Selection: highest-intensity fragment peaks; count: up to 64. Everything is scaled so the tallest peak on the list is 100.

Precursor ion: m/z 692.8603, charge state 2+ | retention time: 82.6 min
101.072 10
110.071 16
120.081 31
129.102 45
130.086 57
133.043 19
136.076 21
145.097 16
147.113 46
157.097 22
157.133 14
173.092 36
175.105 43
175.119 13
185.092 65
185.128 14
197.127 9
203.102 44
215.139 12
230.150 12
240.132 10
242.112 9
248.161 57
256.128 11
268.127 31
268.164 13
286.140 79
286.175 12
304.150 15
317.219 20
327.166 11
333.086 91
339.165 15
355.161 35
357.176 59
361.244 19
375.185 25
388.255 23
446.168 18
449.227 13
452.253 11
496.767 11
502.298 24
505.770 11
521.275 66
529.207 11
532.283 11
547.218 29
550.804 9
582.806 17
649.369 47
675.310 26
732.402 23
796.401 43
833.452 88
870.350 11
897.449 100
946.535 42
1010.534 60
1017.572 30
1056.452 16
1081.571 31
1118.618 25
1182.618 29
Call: TTTALTM(ox)FNAGIK
Est. probability: 99%
Chemical formula: C60H101N15O20S; Mass error: -0.5 ppm; Bonds covered: 10 of 12; Stretches of unproven order: G11-I12
Identified fragments:
101.072 10 ?
110.071 16 ?
120.081 31 F immonium
129.102 45 y1-H2O
130.086 57 y1-NH3
133.043 19 ?
136.076 21 ?
145.097 16 int TA-CO
147.113 46 y1
157.097 22 ?
157.133 14 int AL-CO
173.092 36 int TA
175.105 43 a2
175.119 13 ?
185.092 65 b2-H2O
185.128 14 int AL
197.127 9 int LT-H2O
203.102 44 b2
215.139 12 int LT
230.150 12 ?
240.132 10 ?
242.112 9 ?
248.161 57 ?
256.128 11 ?
268.127 31 ?
268.164 13 int TAL-H2O
286.140 79 b3-H2O
286.175 12 int TAL
304.150 15 b3
317.219 20 y3
327.166 11 ?
333.086 91 ?
339.165 15 ?
355.161 35 ?
357.176 59 b4-H2O
361.244 19 ?
375.185 25 b4
388.255 23 y4
446.168 18 ?
449.227 13 y8^2
452.253 11 ?
496.767 11 y9-H2O^2
502.298 24 y5
505.770 11 y9^2
521.275 66 ?
529.207 11 ?
532.283 11 y10-H2O^2
547.218 29 ?
550.804 9 ?
582.806 17 y11-H2O^2
649.369 47 y6
675.310 26 ?
732.402 23 y7-CH4SO
796.401 43 y7
833.452 88 y8-CH4SO
870.350 11 ?
897.449 100 y8
946.535 42 y9-CH4SO
1010.534 60 y9
1017.572 30 y10-CH4SO
1056.452 16 ?
1081.571 31 y10
1118.618 25 y11-CH4SO
1182.618 29 y11

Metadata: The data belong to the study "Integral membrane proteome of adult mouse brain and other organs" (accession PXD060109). Origin (species): Mus musculus. Recorded for this sample: genotype: wild type; material: kidney; extract: integral membrane fraction (carbonate-extracted); time: adult. Cleaved with trypsin.